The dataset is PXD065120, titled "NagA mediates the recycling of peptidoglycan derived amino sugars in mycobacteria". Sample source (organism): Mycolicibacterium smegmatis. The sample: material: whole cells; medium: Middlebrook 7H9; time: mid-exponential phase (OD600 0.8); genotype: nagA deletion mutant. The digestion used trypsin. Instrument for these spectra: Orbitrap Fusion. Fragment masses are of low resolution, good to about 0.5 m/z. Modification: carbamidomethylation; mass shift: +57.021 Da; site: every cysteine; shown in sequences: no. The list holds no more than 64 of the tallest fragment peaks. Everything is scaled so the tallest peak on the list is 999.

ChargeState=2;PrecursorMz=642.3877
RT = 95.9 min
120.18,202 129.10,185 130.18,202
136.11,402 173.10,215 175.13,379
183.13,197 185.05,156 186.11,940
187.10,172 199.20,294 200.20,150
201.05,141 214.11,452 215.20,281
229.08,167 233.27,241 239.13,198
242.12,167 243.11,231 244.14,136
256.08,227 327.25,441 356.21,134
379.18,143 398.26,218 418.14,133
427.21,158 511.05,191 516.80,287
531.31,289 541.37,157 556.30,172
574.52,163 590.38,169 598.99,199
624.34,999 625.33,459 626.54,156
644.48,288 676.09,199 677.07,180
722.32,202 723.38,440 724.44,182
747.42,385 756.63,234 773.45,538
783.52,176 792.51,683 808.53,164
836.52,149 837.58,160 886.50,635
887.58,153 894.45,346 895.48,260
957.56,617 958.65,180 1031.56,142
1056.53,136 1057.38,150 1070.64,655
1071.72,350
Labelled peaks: 175.13 is y1, 418.14 is y4, 531.31 is y5, 644.48 is y6, 773.45 is y7, 886.50 is y8, 957.56 is y9, 1070.64 is y10, 214.11 is b2, 327.25 is b3, 398.26 is b4, 229.08 is y2-NH3, 186.11 is a2, 887.58 is y8 iso1, 958.65 is y9 iso1, 1071.72 is y10 iso1
Best hit: NVLAIEILTAAR (confidence 0.99)
Formula: C57H102N16O17
Calculated mass: 1282.7609 Da
Precursor error: -0.0 ppm
Bond coverage: 8 of 11
Protein: Histidine ammonia-lyase (hutH, A0QRN7)
Position in protein: 441-452
Residues the ladder does not order: N1-V2, T9-A11